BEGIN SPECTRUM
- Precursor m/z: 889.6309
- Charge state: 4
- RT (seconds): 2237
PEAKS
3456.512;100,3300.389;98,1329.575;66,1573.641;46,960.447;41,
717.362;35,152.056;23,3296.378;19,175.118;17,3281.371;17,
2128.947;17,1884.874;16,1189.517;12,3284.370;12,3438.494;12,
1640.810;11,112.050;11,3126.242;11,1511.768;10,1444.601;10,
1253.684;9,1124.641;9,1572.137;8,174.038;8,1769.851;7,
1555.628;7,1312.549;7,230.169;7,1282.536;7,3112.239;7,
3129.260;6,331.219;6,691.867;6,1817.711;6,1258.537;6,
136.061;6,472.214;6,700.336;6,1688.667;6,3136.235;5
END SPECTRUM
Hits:
1. [TMTpro]-EK[TMTpro]EEEEEEEDEDAS[Phospho]GGDQDQEERR 99%
PTMs: a TMTpro tag on the N-terminus, a TMTpro tag on K2 and phosphorylation on S14
Formula: C125[13C]14H218N35[15N]4O67P
Share of listed intensity explained: 49%
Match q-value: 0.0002
Source protein: Double-strand-break repair protein rad21 homolog (Rad21, Q61550)
Position in protein: 536-559
Taxon: Mus musculus
Neutral mass: 3554.494 Da
Fragment assignments: y1 at 175.118; y2 at 331.219; y7-NH3 2+ at 472.214; b6 2+ at 691.867; y5-NH3 at 700.336; y5 at 717.362; y7 at 960.447; b4 at 1124.641; y10 at 1189.517; b5 at 1253.684; y11-H3PO4 at 1258.537; y12-H3PO4 at 1329.575; y13-H3PO4 at 1444.601; b7 at 1511.768; y14-H3PO4 at 1573.641; b8 at 1640.810; y15-H3PO4 at 1688.667; b9 at 1769.851; y16-H3PO4 at 1817.711; b10 at 1884.874; b12 at 2128.947

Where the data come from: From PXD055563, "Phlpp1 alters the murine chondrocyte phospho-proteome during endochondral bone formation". Organism(s): Mus musculus. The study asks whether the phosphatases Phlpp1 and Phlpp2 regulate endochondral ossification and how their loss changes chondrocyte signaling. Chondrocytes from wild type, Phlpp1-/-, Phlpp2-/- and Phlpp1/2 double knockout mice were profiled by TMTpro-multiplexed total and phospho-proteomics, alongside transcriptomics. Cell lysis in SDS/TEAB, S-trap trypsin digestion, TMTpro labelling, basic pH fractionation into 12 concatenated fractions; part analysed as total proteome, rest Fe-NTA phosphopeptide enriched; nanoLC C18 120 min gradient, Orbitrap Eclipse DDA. The sample: material: chondrocytes; extract: phosphopeptide enriched (Fe-NTA); fraction: 01. The proteins underwent trypsin digestion.